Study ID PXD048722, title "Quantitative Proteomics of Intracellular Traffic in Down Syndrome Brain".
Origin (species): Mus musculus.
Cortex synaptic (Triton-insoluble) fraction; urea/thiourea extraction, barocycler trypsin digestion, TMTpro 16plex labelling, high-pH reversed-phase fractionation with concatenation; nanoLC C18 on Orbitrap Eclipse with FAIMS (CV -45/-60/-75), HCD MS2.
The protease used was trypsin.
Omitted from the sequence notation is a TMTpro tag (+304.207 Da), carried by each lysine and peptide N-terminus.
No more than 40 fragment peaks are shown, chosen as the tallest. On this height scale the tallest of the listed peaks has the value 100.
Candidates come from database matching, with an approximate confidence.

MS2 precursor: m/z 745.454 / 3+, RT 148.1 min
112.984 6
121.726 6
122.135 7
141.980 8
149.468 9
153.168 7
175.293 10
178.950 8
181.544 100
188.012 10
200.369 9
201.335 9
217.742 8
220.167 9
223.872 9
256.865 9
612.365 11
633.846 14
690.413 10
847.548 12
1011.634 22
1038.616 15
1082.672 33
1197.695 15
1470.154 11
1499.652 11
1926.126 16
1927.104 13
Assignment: QATKDAGVIAGLNVLR - fairly high
Modified residues: only the fixed ones | Elemental formula: C86[13C]14H174N24[15N]4O28 | Calculated mass: 2233.3403 Da | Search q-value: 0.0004 | Measured neutral mass: 2233.340 Da
Annotated peaks:
612.365 → b6²⁺
690.413 → b8²⁺
1011.634 → y10
1082.672 → y11
1197.695 → y12